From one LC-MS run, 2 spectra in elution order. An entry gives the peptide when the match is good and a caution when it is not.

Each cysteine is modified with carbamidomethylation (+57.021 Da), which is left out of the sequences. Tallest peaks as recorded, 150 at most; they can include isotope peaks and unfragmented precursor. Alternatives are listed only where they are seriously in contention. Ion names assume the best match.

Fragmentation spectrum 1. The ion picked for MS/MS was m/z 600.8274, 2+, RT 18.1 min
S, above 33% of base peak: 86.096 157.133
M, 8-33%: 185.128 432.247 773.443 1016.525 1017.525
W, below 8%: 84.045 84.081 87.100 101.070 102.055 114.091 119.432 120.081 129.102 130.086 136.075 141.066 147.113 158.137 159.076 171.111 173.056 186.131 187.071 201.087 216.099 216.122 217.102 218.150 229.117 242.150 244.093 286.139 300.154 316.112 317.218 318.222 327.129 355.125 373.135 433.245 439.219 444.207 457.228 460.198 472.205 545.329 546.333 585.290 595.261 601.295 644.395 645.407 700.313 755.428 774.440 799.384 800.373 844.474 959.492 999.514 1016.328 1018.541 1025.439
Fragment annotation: {"147.113": "y1", "1016.525": "y9", "185.128": "b2", "300.154": "b3", "585.290": "b6", "700.313": "b7", "129.102": "y1-18", "130.086": "y1-17", "157.133": "a2", "171.111": "int(LG)", "173.056": "int(GD)", "229.117": "int(LD)", "242.150": "int(IQ)", "286.139": "int(DLG)", "457.228": "int(DDLI)", "84.045": "immonium Q-17", "84.081": "immonium K-17", "86.096": "immonium L/I", "101.070": "immonium Q", "87.100": "immonium L/I M+1", "158.137": "a2 M+1", "186.131": "b2 M+1", "1017.525": "y9 M+1"}
Candidates:
* ALDLGDDLIQK | long shot
Measured neutral mass: 1199.640 Da

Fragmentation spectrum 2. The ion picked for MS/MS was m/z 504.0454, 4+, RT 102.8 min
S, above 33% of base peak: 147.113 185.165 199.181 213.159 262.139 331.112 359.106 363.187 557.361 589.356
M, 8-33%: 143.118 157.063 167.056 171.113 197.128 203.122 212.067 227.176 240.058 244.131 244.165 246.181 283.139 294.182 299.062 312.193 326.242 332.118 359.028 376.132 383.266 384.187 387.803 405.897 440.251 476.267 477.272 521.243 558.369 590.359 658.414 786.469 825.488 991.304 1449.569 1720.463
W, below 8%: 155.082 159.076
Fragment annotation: {"147.113": "y1", "246.181": "y2", "557.361": "y5", "658.414": "y6", "786.469": "y8", "213.159": "b2", "326.242": "b3", "185.165": "a2", "294.182": "int(PTI-18)", "312.193": "int(PTI)", "558.369": "y5 M+1"}
Candidates:
* LVIISTGLGGGTGTGATPTIVK | very likely
Theoretical neutral mass: 2012.1518 Da | Precursor mass error: +0.4 ppm | Measured neutral mass: 2012.152 Da

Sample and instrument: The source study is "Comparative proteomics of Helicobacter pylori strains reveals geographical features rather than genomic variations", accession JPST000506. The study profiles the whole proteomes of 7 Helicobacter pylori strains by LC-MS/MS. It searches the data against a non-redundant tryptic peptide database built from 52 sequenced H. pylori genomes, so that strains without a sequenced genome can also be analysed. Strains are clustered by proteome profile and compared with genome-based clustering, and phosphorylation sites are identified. The sample: organism: Helicobacter pylori. Proteins were cut into peptides with trypsin.